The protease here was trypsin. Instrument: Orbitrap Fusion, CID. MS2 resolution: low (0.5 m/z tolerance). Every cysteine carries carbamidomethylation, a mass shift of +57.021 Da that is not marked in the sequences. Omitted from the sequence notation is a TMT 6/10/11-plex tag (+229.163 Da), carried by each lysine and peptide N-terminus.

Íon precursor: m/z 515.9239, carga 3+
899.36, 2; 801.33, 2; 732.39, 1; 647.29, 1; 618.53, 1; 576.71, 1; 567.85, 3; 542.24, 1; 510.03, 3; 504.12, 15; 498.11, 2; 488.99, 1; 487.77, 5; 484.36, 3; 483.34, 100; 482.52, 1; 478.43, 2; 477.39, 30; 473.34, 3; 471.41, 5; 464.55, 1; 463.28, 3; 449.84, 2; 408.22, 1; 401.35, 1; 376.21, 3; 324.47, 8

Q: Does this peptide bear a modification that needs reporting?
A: Yes, report phosphorylation on S6.

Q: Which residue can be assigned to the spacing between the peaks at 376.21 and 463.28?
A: Spacing 87.07 -> serine (S), residue mass 87.03.

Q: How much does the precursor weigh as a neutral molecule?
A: A neutral mass of 1544.750 Da follows from (m/z − 1.00728) × 3.

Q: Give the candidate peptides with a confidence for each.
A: ATTDNS[Phospho]PSSK (98%)

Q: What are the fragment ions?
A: {"y1": 376.21, "y2": 463.28, "y4^2+": 324.47, "y7-98^2+": 473.34, "b6-98": 801.33, "parent-98^3+": 483.34, "parent-18^3+": 510.03}

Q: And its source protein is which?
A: Neuromodulin (Gap43, P06837), residues 137 to 146.

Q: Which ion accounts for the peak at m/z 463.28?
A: The annotation at m/z 463.28 is y2, which stands for the last 2 residues (SK), charge 1+.

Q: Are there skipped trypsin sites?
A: It has none.

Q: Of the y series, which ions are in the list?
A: y1, y2 and y4.